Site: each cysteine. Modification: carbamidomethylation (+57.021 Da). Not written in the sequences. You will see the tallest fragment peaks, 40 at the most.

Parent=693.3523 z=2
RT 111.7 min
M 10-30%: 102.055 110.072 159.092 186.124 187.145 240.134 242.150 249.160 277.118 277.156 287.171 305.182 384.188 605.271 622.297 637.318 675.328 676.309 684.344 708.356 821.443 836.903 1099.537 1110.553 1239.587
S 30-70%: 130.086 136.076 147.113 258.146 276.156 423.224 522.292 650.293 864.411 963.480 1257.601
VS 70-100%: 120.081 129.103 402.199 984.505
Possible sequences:
* KGTN(+0.98)YLADVFEK (prob. 99%)
Formula: C63H96N14O21; Error: +1.9 ppm; Bonds covered: 11 of 11; Source protein: Protein S100-A7 (S100A7, P31151); Species: Homo sapiens; Order taken from the database: none
Annotation:
984.505,y8
129.103,y1-H2O
402.199,b4
120.081,F immonium
147.113,y1
423.224,y3
963.480,b9
864.411,b8
522.292,y4
136.076,Y immonium
130.086,y1-NH3
1257.601,y11
258.146,y2-H2O
276.156,y2
821.443,y7
1099.537,y9
1110.553,b10
384.188,b4-H2O
277.156,int. YL
708.356,y6
186.124,b2
1239.587,b11
684.344,p-H2O^2
102.055,E immonium
637.318,y5
249.160,int. YL-CO
277.118,int. FE
287.171,b3

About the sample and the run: Sample from Homo sapiens. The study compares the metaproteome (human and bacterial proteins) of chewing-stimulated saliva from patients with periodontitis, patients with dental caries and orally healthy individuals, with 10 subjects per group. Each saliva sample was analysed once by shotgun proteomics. Recorded for this sample: material: stimulated saliva; extract: LysC and trypsin digest; method: nano-LC C18 reversed phase, Q Exactive HF, top12 DDA HCD. Enzyme: trypsin. Fragmentation used: HCD.